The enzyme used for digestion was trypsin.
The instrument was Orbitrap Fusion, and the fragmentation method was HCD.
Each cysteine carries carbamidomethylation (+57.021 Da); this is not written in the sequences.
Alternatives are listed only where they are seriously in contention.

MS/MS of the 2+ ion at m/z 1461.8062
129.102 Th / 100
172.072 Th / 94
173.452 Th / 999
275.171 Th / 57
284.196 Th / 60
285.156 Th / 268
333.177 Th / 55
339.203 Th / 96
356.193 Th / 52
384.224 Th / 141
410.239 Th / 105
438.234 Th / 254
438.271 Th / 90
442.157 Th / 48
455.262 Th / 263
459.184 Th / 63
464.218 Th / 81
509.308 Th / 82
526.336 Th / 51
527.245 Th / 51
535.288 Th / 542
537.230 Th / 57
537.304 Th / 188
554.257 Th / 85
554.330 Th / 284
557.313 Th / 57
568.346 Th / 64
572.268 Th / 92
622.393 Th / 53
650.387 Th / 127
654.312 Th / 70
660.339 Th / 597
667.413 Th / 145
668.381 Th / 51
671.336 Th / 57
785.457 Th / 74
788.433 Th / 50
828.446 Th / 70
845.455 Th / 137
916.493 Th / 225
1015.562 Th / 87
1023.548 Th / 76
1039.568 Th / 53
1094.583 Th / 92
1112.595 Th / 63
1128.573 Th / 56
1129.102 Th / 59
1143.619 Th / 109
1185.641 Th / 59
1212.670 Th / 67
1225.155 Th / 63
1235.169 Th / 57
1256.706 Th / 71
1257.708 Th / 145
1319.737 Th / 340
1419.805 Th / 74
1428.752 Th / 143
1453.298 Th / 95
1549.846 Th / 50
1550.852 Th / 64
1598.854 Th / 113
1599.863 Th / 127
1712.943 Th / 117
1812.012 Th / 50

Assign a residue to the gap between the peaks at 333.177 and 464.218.
Gap of 131.041 observed, consistent with residue mass 131.040 for methionine (M).

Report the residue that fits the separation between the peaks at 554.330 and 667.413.
With a residue mass of 113.084, leucine or isoleucine (L/I) matches the gap of 113.083.

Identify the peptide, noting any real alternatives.
GNLVAVITDGTAVLGLGDIGAVAGKPVMEGK, very high

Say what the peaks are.
129.102 [y1-H2O], 172.072 [b2], 284.196 [internal LVA], 285.156 [b3], 333.177 [y3], 384.224 [b4], 438.234 [b5-NH3], 455.262 [b5], 464.218 [y4], 526.336 [a6], 537.304 [b6-NH3], 554.330 [b6], 650.387 [b7-NH3], 660.339 [y6], 667.413 [b7], 788.433 [y7], 845.455 [y8], 916.493 [y9], 1015.562 [y10], 1023.548 [b11-H2O], 1094.583 [b12-H2O], 1112.595 [b12], 1143.619 [y12], 1256.706 [y13], 1319.737 [y28^2], 1428.752 [y15], 1453.298 [parent-NH3^2], 1598.854 [y17], 1599.863 [y17+i]

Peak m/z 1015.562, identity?
The peak at m/z 1015.562 belongs to y10, i.e. the last 10 residues (VAGKPVMEGK), charge 1+.

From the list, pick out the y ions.
y3, y4, y6, y7, y8, y9, y10, y12, y13, y15, y17 and y28.